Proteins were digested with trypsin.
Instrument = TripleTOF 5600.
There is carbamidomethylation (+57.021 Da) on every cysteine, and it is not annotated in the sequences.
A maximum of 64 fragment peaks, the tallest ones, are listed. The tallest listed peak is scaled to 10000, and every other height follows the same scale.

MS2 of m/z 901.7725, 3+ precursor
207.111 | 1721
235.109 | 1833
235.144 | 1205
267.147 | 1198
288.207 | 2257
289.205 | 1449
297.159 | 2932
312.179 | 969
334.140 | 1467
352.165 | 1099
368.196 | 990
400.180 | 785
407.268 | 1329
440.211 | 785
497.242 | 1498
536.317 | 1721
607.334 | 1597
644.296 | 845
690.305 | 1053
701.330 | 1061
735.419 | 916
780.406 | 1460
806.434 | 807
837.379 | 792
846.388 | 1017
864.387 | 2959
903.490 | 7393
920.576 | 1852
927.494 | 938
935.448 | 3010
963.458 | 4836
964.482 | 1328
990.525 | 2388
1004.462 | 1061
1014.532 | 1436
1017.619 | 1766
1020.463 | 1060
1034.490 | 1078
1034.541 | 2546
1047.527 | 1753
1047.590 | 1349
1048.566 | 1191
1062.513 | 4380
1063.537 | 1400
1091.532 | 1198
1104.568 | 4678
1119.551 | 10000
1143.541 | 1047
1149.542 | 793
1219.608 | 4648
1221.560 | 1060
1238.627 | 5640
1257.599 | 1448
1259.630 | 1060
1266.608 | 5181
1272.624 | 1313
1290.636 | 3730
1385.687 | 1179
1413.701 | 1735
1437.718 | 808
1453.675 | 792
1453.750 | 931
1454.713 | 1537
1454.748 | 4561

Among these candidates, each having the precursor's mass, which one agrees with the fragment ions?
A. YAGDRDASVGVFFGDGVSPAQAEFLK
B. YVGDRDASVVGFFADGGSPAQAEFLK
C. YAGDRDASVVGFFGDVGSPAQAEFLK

Option B. Matched b and y fragment ions: 8 for A, 17 for B and 10 for C.

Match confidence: 99%
Identified fragments:
  407.268 y3
  536.317 y4
  607.334 y5
  806.434 y7
  903.490 y8
  990.525 y9
  1047.527 y10
  1104.568 y11
  1219.608 y12
  1290.636 y13
  1437.718 y14
  864.387 b8
  963.458 b9
  1062.513 b10
  1119.551 b11
  1266.608 b12
  1413.701 b13
  1272.624 y13-H2O
  846.388 b8-H2O
  235.144 a2
  1238.627 a12
  1385.687 a13
  334.140 internal FAD
  352.165 internal GFF
  368.196 internal PAQA